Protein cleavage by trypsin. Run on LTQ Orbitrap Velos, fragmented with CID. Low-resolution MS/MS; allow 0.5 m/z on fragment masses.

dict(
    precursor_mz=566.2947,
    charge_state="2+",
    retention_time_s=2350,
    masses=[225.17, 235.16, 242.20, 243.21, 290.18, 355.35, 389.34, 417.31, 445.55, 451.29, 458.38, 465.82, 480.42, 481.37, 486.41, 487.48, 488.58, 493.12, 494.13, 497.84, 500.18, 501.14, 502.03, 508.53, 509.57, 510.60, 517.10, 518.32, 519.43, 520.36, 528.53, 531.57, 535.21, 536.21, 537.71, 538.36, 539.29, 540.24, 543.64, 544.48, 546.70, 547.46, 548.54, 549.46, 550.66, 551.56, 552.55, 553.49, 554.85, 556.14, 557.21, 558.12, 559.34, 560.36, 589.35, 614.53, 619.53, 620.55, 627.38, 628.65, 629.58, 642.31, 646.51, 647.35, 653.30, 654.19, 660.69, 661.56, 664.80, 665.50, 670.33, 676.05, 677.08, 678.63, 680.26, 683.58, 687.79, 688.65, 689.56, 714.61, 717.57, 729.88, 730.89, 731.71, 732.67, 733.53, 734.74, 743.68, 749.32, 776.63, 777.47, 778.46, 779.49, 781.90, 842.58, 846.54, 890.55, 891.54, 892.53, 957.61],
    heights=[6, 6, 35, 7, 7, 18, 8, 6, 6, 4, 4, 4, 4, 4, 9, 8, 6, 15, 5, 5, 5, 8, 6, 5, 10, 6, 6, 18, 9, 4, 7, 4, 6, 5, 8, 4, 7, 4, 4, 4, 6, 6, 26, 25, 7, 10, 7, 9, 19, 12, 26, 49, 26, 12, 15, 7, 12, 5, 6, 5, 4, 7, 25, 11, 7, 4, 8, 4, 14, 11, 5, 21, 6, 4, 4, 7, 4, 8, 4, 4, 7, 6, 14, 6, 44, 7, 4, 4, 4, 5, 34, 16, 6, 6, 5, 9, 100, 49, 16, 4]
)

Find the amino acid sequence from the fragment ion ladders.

Charge 2+ and m/z 566.2947 put the neutral mass of the precursor at 1130.575 Da.

Starting from water plus a proton (19.018), the y series reads from the C-terminus:
y2 290.18: +271.16 = a gap consistent with D + R
y3 389.34: +99.16 = V
y4 518.32: +128.98 = E
y5 646.51: +128.19 = K/Q
y6 777.47: +130.96 = M
y7 890.55: +113.08 = L/I
Gap between the last y ion and the whole peptide (MH+): 241.03 = a gap consistent with K/Q + L/I

b series from the N-terminal end, starting value H+ (1.007):
b2 242.20: +241.19 = a gap consistent with K/Q + L/I
b3 355.35: +113.15 = L/I
b4 486.41: +131.06 = M
b(n) 842.58: +356.17 = a gap (residues unknown)
b(n) 957.61: +115.03 = D
The last b ion falls 155.96 short of MH+ minus water, which corresponds to R

These steps get as far as [gap 241.19]LM(K/Q)EVDR, leaving the gaps open. L = Leu or Ile.

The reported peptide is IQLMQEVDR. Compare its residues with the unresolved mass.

Gap 241.19 -> IQ (241.143)
Its calculated mass is 1130.575 Da, and the precursor gives 1130.575.

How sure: high, 99%
Fragment ions: 290.18: y2, 389.34: y3, 518.32: y4, 646.51: y5, 777.47: y6, 890.55: y7, 242.20: b2, 355.35: b3, 486.41: b4, 842.58: b7, 957.61: b8, 225.17: b2-NH3, 557.21: prec-H2O++, 519.43: y4 M+1, 647.35: y5 M+1, 778.46: y6 M+1, 891.54: y7 M+1